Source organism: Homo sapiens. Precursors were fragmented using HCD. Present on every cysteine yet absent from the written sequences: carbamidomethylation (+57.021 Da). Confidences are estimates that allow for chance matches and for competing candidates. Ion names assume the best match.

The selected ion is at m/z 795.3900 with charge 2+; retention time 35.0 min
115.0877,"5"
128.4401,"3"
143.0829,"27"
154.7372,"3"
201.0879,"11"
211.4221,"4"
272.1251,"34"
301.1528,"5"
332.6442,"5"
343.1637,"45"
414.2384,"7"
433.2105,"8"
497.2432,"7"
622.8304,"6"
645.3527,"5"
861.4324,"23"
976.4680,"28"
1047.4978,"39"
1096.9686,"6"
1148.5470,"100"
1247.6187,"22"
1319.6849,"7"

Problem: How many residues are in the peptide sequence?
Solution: Residue count: 15.

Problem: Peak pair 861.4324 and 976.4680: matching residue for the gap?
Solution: Gap: 115.0356 | Match: aspartate (D) | Residue mass: 115.0269

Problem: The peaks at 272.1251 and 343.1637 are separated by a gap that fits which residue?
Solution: A difference of 71.0386 is observed; it matches alanine (A), residue mass 71.0371.

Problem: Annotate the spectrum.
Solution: [(433.2105, "y3+ +EER"), (645.3527, "y5+ +VL"), (861.4324, "y7+ +SE"), (976.4680, "y8+ +D"), (1047.4978, "y9+ +A"), (1148.5470, "y10+ +T"), (1247.6187, "y11+ +V"), (143.0829, "b2+ +AA"), (272.1251, "b3+ +E"), (343.1637, "b4+ +A"), (115.0877, "a2+"), (201.0879, "internal AE")]

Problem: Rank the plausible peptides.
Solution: {"AAEAVTADSEVLEER": "99%"}

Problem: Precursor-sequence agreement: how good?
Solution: Against the calculated m/z of 795.3863, the error is +4.7 ppm.

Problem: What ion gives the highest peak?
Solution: You are looking at y10+ at m/z 1148.5470, which corresponds to the last 10 residues (TADSEVLEER), charge 1+.

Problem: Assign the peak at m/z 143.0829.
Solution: It is b2+ at m/z 143.0829: the first 2 residues (AA), charge 1+.